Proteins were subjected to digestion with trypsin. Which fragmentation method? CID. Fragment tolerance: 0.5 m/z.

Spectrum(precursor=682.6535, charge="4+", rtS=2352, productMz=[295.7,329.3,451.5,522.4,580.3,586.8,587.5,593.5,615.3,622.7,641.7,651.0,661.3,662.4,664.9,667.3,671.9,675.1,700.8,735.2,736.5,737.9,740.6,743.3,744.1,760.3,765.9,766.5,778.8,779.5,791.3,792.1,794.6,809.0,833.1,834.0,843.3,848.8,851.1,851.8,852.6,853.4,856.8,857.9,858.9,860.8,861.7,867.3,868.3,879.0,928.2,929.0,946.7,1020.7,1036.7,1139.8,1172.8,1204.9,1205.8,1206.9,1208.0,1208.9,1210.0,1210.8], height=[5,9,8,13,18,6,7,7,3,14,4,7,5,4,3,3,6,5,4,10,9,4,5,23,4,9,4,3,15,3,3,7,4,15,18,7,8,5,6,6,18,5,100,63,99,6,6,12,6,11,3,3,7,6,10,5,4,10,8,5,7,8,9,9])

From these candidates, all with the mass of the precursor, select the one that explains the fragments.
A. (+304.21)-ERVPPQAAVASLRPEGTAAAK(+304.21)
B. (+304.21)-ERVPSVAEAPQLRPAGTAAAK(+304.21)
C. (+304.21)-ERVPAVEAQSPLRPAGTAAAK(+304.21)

Selected: B, (+304.21)-ERVPSVAEAPQLRPAGTAAAK(+304.21).

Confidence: 99%
Peaks accounted for: 451.5 = y1, 522.4 = y2, 580.3 = b13³⁺ or y15-H2O³⁺, 593.5 = y3, 622.7 = b9²⁺, 735.2 = b11²⁺, 743.3 = y12²⁺, 778.8 = y13²⁺, 879.0 = y15²⁺, 928.2 = y16²⁺, 1172.8 = b8